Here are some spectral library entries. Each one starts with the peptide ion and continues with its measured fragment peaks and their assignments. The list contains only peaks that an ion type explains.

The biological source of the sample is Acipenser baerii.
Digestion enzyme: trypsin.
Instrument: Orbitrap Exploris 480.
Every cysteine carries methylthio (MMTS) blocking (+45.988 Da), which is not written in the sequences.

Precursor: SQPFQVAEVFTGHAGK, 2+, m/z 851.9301
(101.070,23%) "immonium Q"
(110.071,31%) "immonium H"
(120.080,17%) "immonium F"
(216.100,43%) "b2"
(472.257,20%) "internal PFQV"
(570.297,19%) "y6"
(672.332,15%) "internal PFQVAE"
(717.368,40%) "y7"
(816.437,31%) "y8"
(945.483,34%) "y9"
(1016.516,100%) "y10"
(1115.581,62%) "y11"
(1226.634,22%) "y12-NH3"
(1243.644,40%) "y12"
(1390.718,16%) "y13"
(1487.764,38%) "y14"
Confidence: 99%